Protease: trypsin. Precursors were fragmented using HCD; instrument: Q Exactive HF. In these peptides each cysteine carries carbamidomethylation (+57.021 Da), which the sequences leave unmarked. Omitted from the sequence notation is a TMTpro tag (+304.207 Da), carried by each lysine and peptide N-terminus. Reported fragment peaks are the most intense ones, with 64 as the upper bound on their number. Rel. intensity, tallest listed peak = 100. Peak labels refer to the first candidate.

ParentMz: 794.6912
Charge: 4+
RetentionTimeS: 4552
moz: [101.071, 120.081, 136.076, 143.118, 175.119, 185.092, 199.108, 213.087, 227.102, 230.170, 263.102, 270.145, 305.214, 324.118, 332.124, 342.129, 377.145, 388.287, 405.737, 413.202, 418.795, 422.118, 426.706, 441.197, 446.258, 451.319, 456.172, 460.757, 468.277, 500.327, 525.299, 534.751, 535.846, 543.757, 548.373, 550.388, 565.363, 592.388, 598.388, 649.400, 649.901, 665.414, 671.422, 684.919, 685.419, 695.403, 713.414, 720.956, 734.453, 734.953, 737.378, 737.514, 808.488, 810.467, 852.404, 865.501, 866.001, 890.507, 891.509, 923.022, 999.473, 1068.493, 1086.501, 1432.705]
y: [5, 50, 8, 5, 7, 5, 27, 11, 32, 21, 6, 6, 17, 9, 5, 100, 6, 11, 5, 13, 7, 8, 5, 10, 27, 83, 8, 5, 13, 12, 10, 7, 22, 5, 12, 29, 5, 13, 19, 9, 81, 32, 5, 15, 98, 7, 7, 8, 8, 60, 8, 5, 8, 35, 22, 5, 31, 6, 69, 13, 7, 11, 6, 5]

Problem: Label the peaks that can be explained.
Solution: 342.13 int(PED); 685.42 b7²⁺; 451.32 y1; 649.90 b6²⁺; 891.51 y5; 734.95 b8²⁺; 120.08 immonium F; 227.10 int(PE); 665.41 y3; 866.00 b10²⁺; 550.39 y2; 446.26 y5²⁺; 199.11 int(PE-CO); 535.85 b4²⁺; 305.21 cleaved tag; 923.02 b11²⁺; 592.39 b5²⁺; 500.33 b3²⁺; 441.20 int(PEDV); 324.12 int(PED-H2O); 808.49 b9²⁺; 136.08 immonium Y; 456.17 int(DNPE); 418.80 b2²⁺; 263.10 int(FD); 377.15 int(FDN); 737.51 b1

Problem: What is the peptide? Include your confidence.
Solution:
1. KVYALDAVFDNPEDVPEDVK, 0.99